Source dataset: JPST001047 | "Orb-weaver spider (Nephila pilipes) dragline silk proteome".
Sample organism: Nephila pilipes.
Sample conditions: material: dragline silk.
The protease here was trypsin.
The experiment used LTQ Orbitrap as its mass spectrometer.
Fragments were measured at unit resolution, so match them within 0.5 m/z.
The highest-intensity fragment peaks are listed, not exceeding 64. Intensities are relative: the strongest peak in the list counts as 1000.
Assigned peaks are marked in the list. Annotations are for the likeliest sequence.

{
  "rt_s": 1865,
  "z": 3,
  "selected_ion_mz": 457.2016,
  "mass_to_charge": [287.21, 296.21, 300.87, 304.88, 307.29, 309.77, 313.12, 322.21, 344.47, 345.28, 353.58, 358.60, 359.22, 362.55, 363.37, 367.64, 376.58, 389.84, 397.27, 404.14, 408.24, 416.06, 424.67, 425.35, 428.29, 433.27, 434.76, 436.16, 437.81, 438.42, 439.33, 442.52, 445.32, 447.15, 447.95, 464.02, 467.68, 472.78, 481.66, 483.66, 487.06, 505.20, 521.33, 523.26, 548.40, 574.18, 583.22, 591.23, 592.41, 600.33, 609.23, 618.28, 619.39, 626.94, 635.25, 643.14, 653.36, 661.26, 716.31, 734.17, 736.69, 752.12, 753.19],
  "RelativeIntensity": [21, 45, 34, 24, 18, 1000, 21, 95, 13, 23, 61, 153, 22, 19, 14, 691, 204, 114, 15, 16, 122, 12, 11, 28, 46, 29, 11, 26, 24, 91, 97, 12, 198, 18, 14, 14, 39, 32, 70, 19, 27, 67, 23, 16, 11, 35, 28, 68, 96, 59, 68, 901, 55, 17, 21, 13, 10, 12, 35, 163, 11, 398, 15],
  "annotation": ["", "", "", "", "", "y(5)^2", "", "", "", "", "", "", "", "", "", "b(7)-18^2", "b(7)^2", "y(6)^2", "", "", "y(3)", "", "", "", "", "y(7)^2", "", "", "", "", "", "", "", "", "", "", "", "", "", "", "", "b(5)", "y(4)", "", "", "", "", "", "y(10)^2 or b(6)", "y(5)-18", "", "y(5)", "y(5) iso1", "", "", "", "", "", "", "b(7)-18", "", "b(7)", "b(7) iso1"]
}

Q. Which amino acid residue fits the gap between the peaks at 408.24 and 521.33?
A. Spacing 113.09 -> leucine or isoleucine (L/I), residue mass 113.08.

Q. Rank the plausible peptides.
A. VSC(cam)GTSC(cam)PLTC(cam)K [high]

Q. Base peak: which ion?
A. m/z 309.77 is y(5)^2: the last 5 residues (PLTCK), charge 2+.

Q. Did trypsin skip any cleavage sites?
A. There are none.

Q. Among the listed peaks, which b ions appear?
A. b5 and b7.

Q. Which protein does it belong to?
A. Papilin (X975_21234, A0A8X6QDY1), residues 31 to 42.